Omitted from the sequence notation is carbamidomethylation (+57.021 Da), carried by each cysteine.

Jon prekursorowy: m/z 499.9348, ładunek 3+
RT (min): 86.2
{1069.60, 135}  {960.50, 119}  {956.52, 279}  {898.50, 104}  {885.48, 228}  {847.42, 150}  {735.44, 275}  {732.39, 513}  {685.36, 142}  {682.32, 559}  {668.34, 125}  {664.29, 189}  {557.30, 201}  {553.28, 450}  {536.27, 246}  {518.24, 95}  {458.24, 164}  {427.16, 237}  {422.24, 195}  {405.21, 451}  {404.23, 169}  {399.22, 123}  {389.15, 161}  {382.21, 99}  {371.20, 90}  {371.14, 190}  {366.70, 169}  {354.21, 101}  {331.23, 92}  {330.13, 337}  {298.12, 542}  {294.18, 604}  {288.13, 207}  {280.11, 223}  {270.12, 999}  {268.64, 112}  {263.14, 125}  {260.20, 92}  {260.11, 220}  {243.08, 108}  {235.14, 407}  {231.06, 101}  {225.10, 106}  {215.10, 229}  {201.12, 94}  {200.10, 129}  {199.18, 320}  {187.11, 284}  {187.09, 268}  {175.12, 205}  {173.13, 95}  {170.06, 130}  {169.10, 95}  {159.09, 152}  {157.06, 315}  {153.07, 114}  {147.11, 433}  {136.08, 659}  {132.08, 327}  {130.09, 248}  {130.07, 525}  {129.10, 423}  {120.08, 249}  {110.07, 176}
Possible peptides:
1. VDDVLASLQVSSHK | firm, 99%
PTMs: none; Calculated mass: 1496.7835 Da; Error: -0.6 ppm; Cleavages seen: 10 of 13; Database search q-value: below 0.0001; Protein match: SEC14-like protein 1 (Sec14l1, A8Y5H7); Position in protein: 652-665; Neutral mass: 1496.783 Da
Annotated peaks: H immonium 110.07; y1-H2O 129.10; y1-NH3 130.09; y1 147.11; a2 187.11; b2 215.10; b3 330.13; y3 371.20; y4 458.24; y5 557.30; y6-NH3 668.34; y6 685.36; y8 885.48; y9 956.52; y10 1069.60

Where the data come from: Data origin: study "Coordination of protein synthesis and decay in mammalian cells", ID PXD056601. The sample originates from Mus musculus. Proteolytic enzyme: trypsin. Acquired on Orbitrap Exploris 480 with HCD.